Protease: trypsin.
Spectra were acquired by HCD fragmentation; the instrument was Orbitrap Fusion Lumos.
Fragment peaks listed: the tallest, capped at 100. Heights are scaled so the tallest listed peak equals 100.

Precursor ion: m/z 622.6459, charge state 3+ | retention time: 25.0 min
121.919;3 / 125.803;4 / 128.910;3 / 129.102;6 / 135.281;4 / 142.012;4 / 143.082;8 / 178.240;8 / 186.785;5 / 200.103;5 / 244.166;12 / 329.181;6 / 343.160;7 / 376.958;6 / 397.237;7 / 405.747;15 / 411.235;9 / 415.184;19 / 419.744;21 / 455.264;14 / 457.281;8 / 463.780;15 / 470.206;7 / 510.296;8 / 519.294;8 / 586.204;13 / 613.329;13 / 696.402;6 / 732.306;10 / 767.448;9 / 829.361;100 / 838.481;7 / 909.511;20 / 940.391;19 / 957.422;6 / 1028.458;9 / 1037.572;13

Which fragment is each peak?
y2+ = 244.166, y6+ = 732.306, y7+ = 829.361, y7++ = 415.184, y8+ = 957.422, y9+ = 1028.458, b3+ = 329.181, b4+ = 457.281, b7+ = 696.402, b8+ = 767.448, b9+ = 838.481, b9++ = 419.744, b10+ = 909.511, b10++ = 455.264, b11+ = 1037.572, b11++ = 519.294, y1-H2O+ = 129.102, y8-NH3+ = 940.391, y8-H2O++ = 470.206, b9-NH3++ = 411.235, int(AA) = 143.082, int(AQ) = 200.103, int(PEDDE) = 586.204

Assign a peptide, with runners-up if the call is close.
KEAKPAAAAAQPEDDEPK
Reliability: very high